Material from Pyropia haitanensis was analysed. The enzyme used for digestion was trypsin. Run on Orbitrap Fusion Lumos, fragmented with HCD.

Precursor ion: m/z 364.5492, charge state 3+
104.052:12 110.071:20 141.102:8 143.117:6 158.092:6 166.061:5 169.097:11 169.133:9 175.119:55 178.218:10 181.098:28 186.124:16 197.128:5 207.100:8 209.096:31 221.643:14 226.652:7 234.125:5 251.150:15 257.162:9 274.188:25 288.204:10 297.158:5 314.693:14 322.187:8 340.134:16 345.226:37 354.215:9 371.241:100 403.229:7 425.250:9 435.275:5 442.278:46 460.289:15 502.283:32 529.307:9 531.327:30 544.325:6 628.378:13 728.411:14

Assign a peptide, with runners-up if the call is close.
LLHAQSPAVR
How sure: confident
Other candidates: none close

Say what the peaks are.
110.071 H immonium, 158.092 y1-NH3, 175.119 y1, 221.643 y4^2, 257.162 y2-NH3, 274.188 y2, 322.187 int. LHA, 345.226 y3, 425.250 y4-NH3, 435.275 b4, 442.278 y4, 529.307 y5, 728.411 y7